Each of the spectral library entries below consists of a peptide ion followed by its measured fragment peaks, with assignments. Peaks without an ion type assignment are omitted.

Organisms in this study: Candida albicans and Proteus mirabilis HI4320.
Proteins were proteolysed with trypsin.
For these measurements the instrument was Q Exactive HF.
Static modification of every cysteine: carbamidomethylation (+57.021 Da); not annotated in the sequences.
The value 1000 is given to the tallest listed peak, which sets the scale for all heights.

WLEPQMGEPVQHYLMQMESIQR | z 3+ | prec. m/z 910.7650
136.076; 63 immonium Y
159.092; 411 immonium W
169.134; 116 int(PV-CO)
175.119; 206 y1
187.071; 68 int(GE)
197.129; 73 int(PV)
226.119; 493 int(PQ)
243.144; 57 y4-H2O 2+
272.176; 1000 a2
286.150; 59 y2-NH3
300.170; 344 b2
325.187; 186 int(PVQ)
357.161; 94 int(PQM)
429.212; 126 b3
462.248; 58 int(PVQH)
503.292; 229 y4
543.223; 165 int(PQMGE)
625.312; 89 int(PVQHY)
632.334; 113 y5
763.375; 137 y6
891.434; 142 y7
1022.479; 264 y8
1135.559; 300 y9
1298.632; 213 y10
1435.674; 195 y11
1563.740; 107 y12
1759.875; 161 y14
P(correct): 0.99

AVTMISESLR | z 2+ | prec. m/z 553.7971
143.118; 988 a2
158.092; 107 y1-NH3
171.113; 560 b2
173.128; 89 int(VT-CO)
175.119; 327 y1
183.113; 45 int(VT-H2O)
189.087; 27 int(SE-CO)
201.123; 134 int(VT)
205.101; 412 int(TM-CO)
215.084; 36 int(TM-H2O)
217.082; 64 int(SE)
217.137; 111 int(MI-CO)
233.095; 264 int(TM)
245.131; 29 int(MI)
254.150; 344 b3-H2O
271.177; 83 y2-NH3
272.160; 353 b3
286.104; 71 int(SES-H2O)
288.203; 64 y2
304.112; 81 int(SES)
312.154; 22 int(ISE-H2O)
330.166; 20 int(ISE)
346.179; 51 int(TMI)
358.210; 103 y3-NH3
375.236; 297 y3
385.190; 60 b4-H2O
417.200; 49 int(ISES)
487.250; 33 y4-NH3
504.279; 167 y4
573.302; 24 y5-H2O
574.282; 70 y5-NH3
591.310; 992 y5
686.386; 43 y6-H2O
704.394; 1000 y6
818.409; 23 y7-NH3
835.434; 366 y7
918.464; 47 y8-H2O
936.481; 641 y8
P(correct): 0.99

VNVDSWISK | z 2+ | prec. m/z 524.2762
129.102; 613 y1-H2O
130.086; 310 y1-NH3
147.113; 501 y1
159.092; 1000 immonium W
186.123; 596 a2
197.092; 367 b2-NH3
214.119; 876 b2
216.134; 153 y2-H2O
234.145; 788 y2
302.134; 142 int(VDS)
347.231; 364 y3
371.134; 433 int(DSW-H2O)
389.146; 214 int(DSW)
488.215; 141 int(VDSW)
533.312; 115 y4
620.343; 379 y5
735.364; 290 y6
834.439; 216 y7
P(correct): 0.99

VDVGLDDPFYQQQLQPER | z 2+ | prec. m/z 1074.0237
120.080; 180 immonium F
136.075; 128 immonium Y
143.117; 172 int(GL-CO)
171.113; 96 int(GL)
175.118; 478 y1
187.108; 160 a2
213.087; 58 int(DP)
215.102; 267 b2
217.133; 185 int(PF-CO)
245.128; 197 int(PF)
270.180; 69 int(VGL)
272.123; 221 int(DVG)
286.140; 89 int(GLD)
339.201; 86 int(LQP)
353.176; 73 b4-H2O
384.186; 114 y3-NH3
385.207; 239 int(DVGL)
401.214; 1000 y3
512.249; 82 y4-NH3
529.271; 216 y4
536.249; 80 int(PFYQ)
642.356; 170 y5
753.380; 88 y6-NH3
770.412; 163 y6
898.483; 258 y7
1026.519; 241 y8
1172.570; 99 y9-NH3
1189.591; 251 y9
1336.669; 86 y10
1433.718; 706 y11
1548.734; 134 y12
1663.746; 111 y13
P(correct): 0.99

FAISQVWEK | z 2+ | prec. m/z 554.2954
120.081; 1000 immonium F
129.102; 69 y1-H2O
130.086; 50 y1-NH3
147.113; 97 y1
159.091; 50 immonium W
191.118; 166 a2
219.112; 118 b2
258.144; 27 y2-H2O
276.154; 27 y2
315.168; 56 int(SQV)
462.234; 72 y3
776.392; 79 y6
889.478; 24 y7
P(correct): 0.99

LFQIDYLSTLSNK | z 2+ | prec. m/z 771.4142
120.081; 1000 immonium F
129.102; 233 y1-H2O
130.087; 88 y1-NH3
136.076; 552 immonium Y
147.113; 122 y1
187.144; 30 int(TL-CO)
197.129; 176 int(TL-H2O)
201.124; 60 int(LS)
214.155; 160 int(QI-CO)
215.139; 164 int(TL)
233.165; 547 a2
242.150; 77 int(QI)
244.130; 44 y2-NH3
251.102; 105 int(DY-CO)
261.158; 341 b2
276.135; 237 int(FQ)
279.097; 138 int(DY)
284.160; 115 int(LST-H2O)
302.173; 45 int(LST)
330.176; 30 y3-H2O
331.162; 54 y3-NH3
348.188; 314 y3
357.178; 73 int(QID)
389.218; 234 b3
392.181; 190 int(IDY)
461.271; 150 y4
505.265; 47 int(IDYL)
649.351; 294 y6
762.441; 105 y7
925.496; 81 y8
1040.530; 146 y9
1153.603; 117 y10
P(correct): 0.99